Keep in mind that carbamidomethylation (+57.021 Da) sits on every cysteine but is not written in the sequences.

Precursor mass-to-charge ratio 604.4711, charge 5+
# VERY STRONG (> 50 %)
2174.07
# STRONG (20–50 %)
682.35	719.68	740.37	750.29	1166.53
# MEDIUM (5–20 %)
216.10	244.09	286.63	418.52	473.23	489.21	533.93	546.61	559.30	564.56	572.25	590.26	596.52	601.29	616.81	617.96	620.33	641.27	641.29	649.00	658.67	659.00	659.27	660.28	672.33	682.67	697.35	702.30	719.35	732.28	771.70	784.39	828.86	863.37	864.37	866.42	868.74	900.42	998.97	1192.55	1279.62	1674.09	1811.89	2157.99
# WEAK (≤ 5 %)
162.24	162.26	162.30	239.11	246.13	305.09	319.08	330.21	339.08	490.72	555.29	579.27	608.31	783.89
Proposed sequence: HTSYTCICGSGNNSSILHYGHAGAPNDK
Confidence: near certain
Modified residues: only the fixed ones | Formula: C125H188N40O44S2 | Calculated mass: 3017.3145 Da | Precursor mass error: +1.5 ppm | Matched intensity: 31% | Backbone bonds with an ion: 14 of 27 | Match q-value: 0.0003
Assigned peaks: 473.23: y4, 601.29: y6, 672.33: y7, 866.42: y9, 1166.53: y11, 1279.62: y12, 740.37: y14^2+, 783.89: y15^2+, 617.96: y18^3+, 239.11: b2, 489.21: b4, 590.26: b5, 750.29: b6, 863.37: b7, 572.25: b5-H2O, 286.63: b5-H2O^2+, 732.28: b6-H2O, 305.09: internal-CGS

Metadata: Organism(s): Carassius carassius. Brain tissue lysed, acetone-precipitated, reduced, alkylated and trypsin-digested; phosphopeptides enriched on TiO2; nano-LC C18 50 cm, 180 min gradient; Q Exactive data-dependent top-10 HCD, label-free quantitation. Experimental condition: material: brain; extract: phosphopeptides (TiO2 enrichment). Protein cleavage by trypsin. Instrument = Q Exactive.